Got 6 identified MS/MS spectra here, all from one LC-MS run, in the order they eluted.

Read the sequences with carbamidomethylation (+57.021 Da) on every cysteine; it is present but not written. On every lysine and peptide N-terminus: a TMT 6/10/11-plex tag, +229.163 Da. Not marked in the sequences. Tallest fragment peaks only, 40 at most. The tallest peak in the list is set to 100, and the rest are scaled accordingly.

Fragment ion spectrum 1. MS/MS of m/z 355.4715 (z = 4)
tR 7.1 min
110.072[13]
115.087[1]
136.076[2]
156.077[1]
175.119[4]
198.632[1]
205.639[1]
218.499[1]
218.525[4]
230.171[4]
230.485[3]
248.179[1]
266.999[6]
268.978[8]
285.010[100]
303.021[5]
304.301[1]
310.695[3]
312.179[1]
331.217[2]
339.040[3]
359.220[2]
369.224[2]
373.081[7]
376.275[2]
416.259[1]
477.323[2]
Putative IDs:
- RHPPPQTK [0.90]
Modified residues: only the fixed ones
Mass error: +0.7 ppm
Protein's organism: Rattus norvegicus
Fragment matches:
110.072[13] [imm. H]
115.087[1] [unassigned]
136.076[2] [unassigned]
156.077[1] [unassigned]
175.119[4] [unassigned]
198.632[1] [unassigned]
205.639[1] [unassigned]
218.499[1] [unassigned]
218.525[4] [unassigned]
230.171[4] [tag ion]
230.485[3] [unassigned]
248.179[1] [unassigned]
266.999[6] [unassigned]
268.978[8] [unassigned]
285.010[100] [unassigned]
303.021[5] [unassigned]
304.301[1] [unassigned]
310.695[3] [b3(2+)]
312.179[1] [unassigned]
331.217[2] [unassigned]
339.040[3] [unassigned]
359.220[2] [b4(2+)]
369.224[2] [unassigned]
373.081[7] [unassigned]
376.275[2] [y1]
416.259[1] [unassigned]
477.323[2] [y2]

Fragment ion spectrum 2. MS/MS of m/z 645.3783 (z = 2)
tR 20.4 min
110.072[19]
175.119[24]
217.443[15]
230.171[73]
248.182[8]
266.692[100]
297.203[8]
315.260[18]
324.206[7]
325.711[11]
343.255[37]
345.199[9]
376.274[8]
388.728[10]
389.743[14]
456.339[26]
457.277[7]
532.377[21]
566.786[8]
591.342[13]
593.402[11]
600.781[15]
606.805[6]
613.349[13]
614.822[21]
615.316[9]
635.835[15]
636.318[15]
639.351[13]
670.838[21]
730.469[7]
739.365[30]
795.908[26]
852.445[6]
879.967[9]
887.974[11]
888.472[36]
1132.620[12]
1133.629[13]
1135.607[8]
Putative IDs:
- DSQGPISK [0.90]
Modified residues: only the fixed ones
Mass error: +2.2 ppm
Fragment matches:
110.072[19] [unassigned]
175.119[24] [unassigned]
217.443[15] [unassigned]
230.171[73] [tag ion]
248.182[8] [unassigned]
266.692[100] [unassigned]
297.203[8] [unassigned]
315.260[18] [unassigned]
324.206[7] [unassigned]
325.711[11] [unassigned]
343.255[37] [unassigned]
345.199[9] [b1]
376.274[8] [y1]
388.728[10] [unassigned]
389.743[14] [unassigned]
456.339[26] [unassigned]
457.277[7] [unassigned]
532.377[21] [unassigned]
566.786[8] [unassigned]
591.342[13] [unassigned]
593.402[11] [unassigned]
600.781[15] [unassigned]
606.805[6] [unassigned]
613.349[13] [unassigned]
614.822[21] [unassigned]
615.316[9] [unassigned]
635.835[15] [unassigned]
636.318[15] [unassigned]
639.351[13] [unassigned]
670.838[21] [unassigned]
730.469[7] [y5]
739.365[30] [unassigned]
795.908[26] [unassigned]
852.445[6] [unassigned]
879.967[9] [unassigned]
887.974[11] [unassigned]
888.472[36] [unassigned]
1132.620[12] [unassigned]
1133.629[13] [unassigned]
1135.607[8] [unassigned]

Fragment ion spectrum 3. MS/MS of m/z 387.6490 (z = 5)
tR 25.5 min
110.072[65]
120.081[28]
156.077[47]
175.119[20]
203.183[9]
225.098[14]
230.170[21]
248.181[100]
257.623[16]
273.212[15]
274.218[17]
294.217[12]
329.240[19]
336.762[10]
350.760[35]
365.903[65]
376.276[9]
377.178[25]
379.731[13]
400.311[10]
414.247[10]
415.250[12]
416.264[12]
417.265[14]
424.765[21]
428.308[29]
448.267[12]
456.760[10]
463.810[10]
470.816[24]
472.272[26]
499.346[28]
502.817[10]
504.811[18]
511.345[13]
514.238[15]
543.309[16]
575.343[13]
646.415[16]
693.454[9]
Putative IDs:
- KLPELERPHK [0.99]
Modified residues: only the fixed ones
Mass error: +0.2 ppm
Protein's organism: Rattus norvegicus
Fragment matches:
110.072[65] [imm. H]
120.081[28] [unassigned]
156.077[47] [unassigned]
175.119[20] [unassigned]
203.183[9] [unassigned]
225.098[14] [unassigned]
230.170[21] [tag ion]
248.181[100] [unassigned]
257.623[16] [unassigned]
273.212[15] [unassigned]
274.218[17] [unassigned]
294.217[12] [b1(2+)]
329.240[19] [unassigned]
336.762[10] [unassigned]
350.760[35] [b2(2+)]
365.903[65] [unassigned]
376.276[9] [y1]
377.178[25] [unassigned]
379.731[13] [unassigned]
400.311[10] [unassigned]
414.247[10] [unassigned]
415.250[12] [unassigned]
416.264[12] [unassigned]
417.265[14] [unassigned]
424.765[21] [unassigned]
428.308[29] [unassigned]
448.267[12] [y5(2+)]
456.760[10] [unassigned]
463.810[10] [b4(2+)]
470.816[24] [unassigned]
472.272[26] [unassigned]
499.346[28] [unassigned]
502.817[10] [unassigned]
504.811[18] [y6(2+)]
511.345[13] [b5-H2O(2+)]
514.238[15] [unassigned]
543.309[16] [unassigned]
575.343[13] [unassigned]
646.415[16] [unassigned]
693.454[9] [unassigned]

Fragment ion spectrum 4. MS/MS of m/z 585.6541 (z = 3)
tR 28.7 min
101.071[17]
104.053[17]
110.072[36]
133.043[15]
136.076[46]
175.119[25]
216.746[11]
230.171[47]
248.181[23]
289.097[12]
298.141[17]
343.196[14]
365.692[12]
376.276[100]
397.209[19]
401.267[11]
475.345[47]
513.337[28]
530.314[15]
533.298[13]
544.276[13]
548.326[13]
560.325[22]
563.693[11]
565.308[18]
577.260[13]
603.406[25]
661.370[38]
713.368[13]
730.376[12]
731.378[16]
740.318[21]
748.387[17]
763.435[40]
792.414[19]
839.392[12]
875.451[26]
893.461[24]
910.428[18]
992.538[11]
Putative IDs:
- TTQTMTVCQVK [0.90]
Modified residues: only the fixed ones
Mass error: -3.8 ppm
Protein's organism: Rattus norvegicus
Fragment matches:
101.071[17] [imm. Q]
104.053[17] [imm. M]
110.072[36] [unassigned]
133.043[15] [imm. C(cam)]
136.076[46] [unassigned]
175.119[25] [unassigned]
216.746[11] [unassigned]
230.171[47] [tag ion]
248.181[23] [unassigned]
289.097[12] [int(CQ)]
298.141[17] [unassigned]
343.196[14] [unassigned]
365.692[12] [unassigned]
376.276[100] [y1]
397.209[19] [unassigned]
401.267[11] [unassigned]
475.345[47] [y2]
513.337[28] [unassigned]
530.314[15] [unassigned]
533.298[13] [unassigned]
544.276[13] [unassigned]
548.326[13] [unassigned]
560.325[22] [b3]
563.693[11] [unassigned]
565.308[18] [unassigned]
577.260[13] [unassigned]
603.406[25] [y3]
661.370[38] [b4]
713.368[13] [unassigned]
730.376[12] [unassigned]
731.378[16] [unassigned]
740.318[21] [unassigned]
748.387[17] [unassigned]
763.435[40] [y4]
792.414[19] [b5]
839.392[12] [unassigned]
875.451[26] [b6-H2O]
893.461[24] [b6]
910.428[18] [unassigned]
992.538[11] [b7]

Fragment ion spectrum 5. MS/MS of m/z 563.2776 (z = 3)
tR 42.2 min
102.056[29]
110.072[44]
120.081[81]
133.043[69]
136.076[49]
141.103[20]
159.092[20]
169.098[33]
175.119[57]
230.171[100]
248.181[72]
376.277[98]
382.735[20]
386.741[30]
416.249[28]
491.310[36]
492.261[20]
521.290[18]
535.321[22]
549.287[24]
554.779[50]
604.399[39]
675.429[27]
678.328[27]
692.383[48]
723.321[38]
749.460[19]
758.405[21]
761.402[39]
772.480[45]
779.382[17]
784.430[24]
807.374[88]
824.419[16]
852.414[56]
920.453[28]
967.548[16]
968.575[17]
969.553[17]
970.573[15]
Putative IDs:
- IGYECLCPSGFR [0.90]
Modified residues: only the fixed ones
Mass error: +2.9 ppm
Protein's organism: Rattus norvegicus
Fragment matches:
102.056[29] [imm. E]
110.072[44] [unassigned]
120.081[81] [imm. F]
133.043[69] [imm. C(cam)]
136.076[49] [imm. Y]
141.103[20] [unassigned]
159.092[20] [unassigned]
169.098[33] [unassigned]
175.119[57] [y1]
230.171[100] [tag ion]
248.181[72] [unassigned]
376.277[98] [unassigned]
382.735[20] [unassigned]
386.741[30] [unassigned]
416.249[28] [unassigned]
491.310[36] [unassigned]
492.261[20] [unassigned]
521.290[18] [unassigned]
535.321[22] [unassigned]
549.287[24] [unassigned]
554.779[50] [unassigned]
604.399[39] [unassigned]
675.429[27] [unassigned]
678.328[27] [unassigned]
692.383[48] [b4]
723.321[38] [y6]
749.460[19] [unassigned]
758.405[21] [unassigned]
761.402[39] [unassigned]
772.480[45] [unassigned]
779.382[17] [unassigned]
784.430[24] [unassigned]
807.374[88] [unassigned]
824.419[16] [a5]
852.414[56] [b5]
920.453[28] [unassigned]
967.548[16] [unassigned]
968.575[17] [unassigned]
969.553[17] [unassigned]
970.573[15] [unassigned]

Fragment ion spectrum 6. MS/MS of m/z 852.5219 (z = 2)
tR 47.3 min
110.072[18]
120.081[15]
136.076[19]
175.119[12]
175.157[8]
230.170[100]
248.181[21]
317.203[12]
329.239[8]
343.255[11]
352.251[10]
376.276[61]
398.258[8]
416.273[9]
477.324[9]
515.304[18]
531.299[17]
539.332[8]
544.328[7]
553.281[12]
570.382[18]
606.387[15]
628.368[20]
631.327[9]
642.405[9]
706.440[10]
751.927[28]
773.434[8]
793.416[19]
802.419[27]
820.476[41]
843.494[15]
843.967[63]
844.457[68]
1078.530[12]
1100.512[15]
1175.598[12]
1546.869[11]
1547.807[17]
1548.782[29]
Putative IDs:
- SVQQTVELLTK [0.90]
Modified residues: only the fixed ones
Mass error: +3.4 ppm
Protein's organism: Rattus norvegicus
Fragment matches:
110.072[18] [unassigned]
120.081[15] [unassigned]
136.076[19] [unassigned]
175.119[12] [unassigned]
175.157[8] [unassigned]
230.170[100] [tag ion]
248.181[21] [unassigned]
317.203[12] [b1]
329.239[8] [unassigned]
343.255[11] [unassigned]
352.251[10] [unassigned]
376.276[61] [y1]
398.258[8] [b2-H2O]
416.273[9] [b2]
477.324[9] [y2]
515.304[18] [unassigned]
531.299[17] [unassigned]
539.332[8] [unassigned]
544.328[7] [b3]
553.281[12] [unassigned]
570.382[18] [unassigned]
606.387[15] [unassigned]
628.368[20] [unassigned]
631.327[9] [unassigned]
642.405[9] [unassigned]
706.440[10] [unassigned]
751.927[28] [unassigned]
773.434[8] [b5]
793.416[19] [unassigned]
802.419[27] [unassigned]
820.476[41] [unassigned]
843.494[15] [unassigned]
843.967[63] [unassigned]
844.457[68] [unassigned]
1078.530[12] [unassigned]
1100.512[15] [unassigned]
1175.598[12] [unassigned]
1546.869[11] [unassigned]
1547.807[17] [unassigned]
1548.782[29] [unassigned]

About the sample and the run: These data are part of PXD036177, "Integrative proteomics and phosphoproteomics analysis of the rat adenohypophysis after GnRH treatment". Sample from Rattus norvegicus. Conditions of this sample: material: adenohypophysis; multiplexed conditions: negative control and GnRH (gonadorelin) treated. Proteins were subjected to digestion with trypsin. Mass spectrometer Q Exactive HF, fragmentation HCD.